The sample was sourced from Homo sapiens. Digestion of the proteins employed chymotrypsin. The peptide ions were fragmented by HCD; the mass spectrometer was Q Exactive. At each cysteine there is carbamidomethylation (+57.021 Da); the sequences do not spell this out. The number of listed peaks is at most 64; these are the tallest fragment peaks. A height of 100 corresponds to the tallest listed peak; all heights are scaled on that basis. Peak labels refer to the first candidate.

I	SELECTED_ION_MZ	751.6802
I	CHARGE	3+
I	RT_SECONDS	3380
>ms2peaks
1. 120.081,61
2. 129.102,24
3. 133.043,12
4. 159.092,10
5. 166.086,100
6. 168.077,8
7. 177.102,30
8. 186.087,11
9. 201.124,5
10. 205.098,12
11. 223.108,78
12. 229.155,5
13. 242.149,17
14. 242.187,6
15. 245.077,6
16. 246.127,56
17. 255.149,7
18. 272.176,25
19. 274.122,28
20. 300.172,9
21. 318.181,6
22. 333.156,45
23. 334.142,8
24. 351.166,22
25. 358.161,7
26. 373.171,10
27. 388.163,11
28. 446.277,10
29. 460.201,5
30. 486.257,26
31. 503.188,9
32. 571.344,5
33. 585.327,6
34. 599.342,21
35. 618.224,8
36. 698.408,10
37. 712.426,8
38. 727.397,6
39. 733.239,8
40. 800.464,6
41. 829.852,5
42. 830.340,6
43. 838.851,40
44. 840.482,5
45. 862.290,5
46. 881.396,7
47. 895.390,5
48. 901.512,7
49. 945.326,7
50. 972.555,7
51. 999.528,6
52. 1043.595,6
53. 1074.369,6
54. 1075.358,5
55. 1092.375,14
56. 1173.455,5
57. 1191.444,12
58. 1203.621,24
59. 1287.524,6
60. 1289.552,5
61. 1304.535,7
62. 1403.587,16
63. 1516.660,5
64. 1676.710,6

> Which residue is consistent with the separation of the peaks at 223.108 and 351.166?
Difference 128.058, in line with glutamine (Q) (residue mass 128.059).

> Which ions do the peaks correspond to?
166.086 (y1 +F) | 223.108 (y2 +G) | 351.166 (y3 +Q) | 274.122 (b2 +CL) | 388.163 (b3 +N) | 503.188 (b4 +D) | 618.224 (b5 +D) | 733.239 (b6 +D) | 862.290 (b7 +E) | 1092.375 (b9 +TE) | 1191.444 (b10 +V) | 1304.535 (b11 +L) | 1676.710 (b14 +KED) | 838.851 (b14²⁺) | 895.390 (b15²⁺ +I) | 333.156 (y3-H2O) | 334.142 (y3-NH3) | 945.326 (b8-H2O) | 1074.369 (b9-H2O) | 1075.358 (b9-NH3) | 1173.455 (b10-H2O) | 1287.524 (b11-NH3) | 829.852 (b14-H2O²⁺) | 830.340 (b14-NH3²⁺) | 133.043 (a1) | 246.127 (a2) | 186.087 (internal-QG) | 242.149 (internal-IQ) | 242.187 (internal-LK) | 245.077 (internal-DE) | 358.161 (internal-EDI) | 373.171 (internal-KED) | 486.257 (internal-LKED) | 120.081 (Imm-F)

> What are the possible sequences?
CLNDDDETEVLKEDIIQGF 0.99
Another precursor seems to contribute: WLCAATGPSIKIW, 2+, precursor 751.90. Ions: 205.098 (y1) | 300.172 (b2) | 318.181 (y2) | 446.277 (y3) | 460.201 (b3) | 800.464 (y7) | 901.512 (y8) | 972.555 (y9) | 1043.595 (y10) | 1203.621 (y11)